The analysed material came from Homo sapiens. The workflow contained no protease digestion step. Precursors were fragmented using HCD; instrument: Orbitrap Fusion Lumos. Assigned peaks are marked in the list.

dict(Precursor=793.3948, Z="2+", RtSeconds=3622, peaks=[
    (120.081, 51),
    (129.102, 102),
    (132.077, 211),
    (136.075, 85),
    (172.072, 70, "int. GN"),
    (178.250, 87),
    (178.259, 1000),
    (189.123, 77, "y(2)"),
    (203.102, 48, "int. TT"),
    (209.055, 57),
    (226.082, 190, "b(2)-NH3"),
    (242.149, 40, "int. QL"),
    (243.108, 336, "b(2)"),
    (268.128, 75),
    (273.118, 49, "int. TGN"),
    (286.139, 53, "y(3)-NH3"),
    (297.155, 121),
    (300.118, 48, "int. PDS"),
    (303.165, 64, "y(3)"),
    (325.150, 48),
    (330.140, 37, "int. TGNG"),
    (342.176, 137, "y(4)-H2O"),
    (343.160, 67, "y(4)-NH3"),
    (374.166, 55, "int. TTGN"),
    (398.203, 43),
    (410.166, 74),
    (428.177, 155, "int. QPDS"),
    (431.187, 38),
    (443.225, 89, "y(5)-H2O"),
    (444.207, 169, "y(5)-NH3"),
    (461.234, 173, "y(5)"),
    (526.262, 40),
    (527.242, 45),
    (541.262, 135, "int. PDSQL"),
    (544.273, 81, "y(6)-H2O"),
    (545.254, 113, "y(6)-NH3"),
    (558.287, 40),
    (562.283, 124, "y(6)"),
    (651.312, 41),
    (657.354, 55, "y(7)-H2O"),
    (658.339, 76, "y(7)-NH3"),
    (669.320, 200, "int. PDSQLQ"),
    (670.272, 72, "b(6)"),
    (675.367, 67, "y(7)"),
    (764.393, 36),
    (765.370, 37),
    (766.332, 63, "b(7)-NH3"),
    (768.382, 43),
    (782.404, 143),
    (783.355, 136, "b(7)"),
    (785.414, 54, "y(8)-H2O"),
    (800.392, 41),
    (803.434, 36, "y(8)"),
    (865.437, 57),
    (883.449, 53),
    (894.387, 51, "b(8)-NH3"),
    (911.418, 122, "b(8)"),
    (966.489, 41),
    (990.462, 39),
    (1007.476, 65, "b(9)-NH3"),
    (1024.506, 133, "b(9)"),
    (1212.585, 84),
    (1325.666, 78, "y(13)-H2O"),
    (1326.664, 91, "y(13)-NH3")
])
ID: NQPDSQLQLTTGNGL - almost certain
Modified residues: none | Formula: C65H108N20O26 | Calculated mass: 1584.7744 Da | Error: +0.4 ppm | Explained intensity: 57% | Source protein: Alpha-1-antitrypsin (SERPINA1, P01009) | Position in protein: 128-142 | Taxon: Homo sapiens | Precursor neutral mass: 1584.775 Da | Order not shown by the fragments: N1-Q2, P3-Q6, T11-G12, G14-L15